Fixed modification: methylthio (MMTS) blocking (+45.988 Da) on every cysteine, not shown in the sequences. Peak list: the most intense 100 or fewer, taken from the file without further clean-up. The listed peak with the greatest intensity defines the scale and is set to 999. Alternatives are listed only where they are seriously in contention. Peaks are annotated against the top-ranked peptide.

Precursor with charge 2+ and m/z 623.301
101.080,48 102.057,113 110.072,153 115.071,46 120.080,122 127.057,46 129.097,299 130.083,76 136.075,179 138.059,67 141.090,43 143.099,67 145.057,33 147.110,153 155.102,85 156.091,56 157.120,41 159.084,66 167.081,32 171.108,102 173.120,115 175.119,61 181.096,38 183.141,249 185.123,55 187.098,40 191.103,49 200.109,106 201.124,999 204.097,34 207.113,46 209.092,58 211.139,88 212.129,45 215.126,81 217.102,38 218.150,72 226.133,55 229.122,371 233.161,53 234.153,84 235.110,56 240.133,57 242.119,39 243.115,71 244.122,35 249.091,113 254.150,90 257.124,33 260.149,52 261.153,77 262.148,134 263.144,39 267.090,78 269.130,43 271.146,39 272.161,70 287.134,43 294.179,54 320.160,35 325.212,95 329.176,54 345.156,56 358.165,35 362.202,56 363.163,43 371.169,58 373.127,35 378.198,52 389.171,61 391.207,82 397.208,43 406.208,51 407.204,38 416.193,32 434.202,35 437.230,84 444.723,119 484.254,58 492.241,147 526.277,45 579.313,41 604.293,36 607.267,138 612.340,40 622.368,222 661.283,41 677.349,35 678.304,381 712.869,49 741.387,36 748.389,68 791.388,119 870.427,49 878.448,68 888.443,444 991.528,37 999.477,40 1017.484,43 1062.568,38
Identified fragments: a2 (201.12), y9 (888.44), y7 (678.30), y1 (147.11), y5 (492.24), y6 (607.27), y8 (791.39), y9++ (444.72), y4 (378.20), y9-H2O (870.43), int(PIAD) (397.21), y10 (1017.48), y7-NH3 (661.28), y10-H2O (999.48)
Proposed peptide: DIEPIADNGSSK (confidence 99%)
Mods: none
Chemical formula: C51H84N14O22
Calculated monoisotopic mass: 1244.5885 Da
Share of listed intensity explained: 31%
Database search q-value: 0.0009

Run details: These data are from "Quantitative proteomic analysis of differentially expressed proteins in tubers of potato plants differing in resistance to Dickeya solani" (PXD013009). Species: Solanum tuberosum. Sample details: material: tuber tissue. The digesting enzyme was trypsin. Instrument = Q Exactive.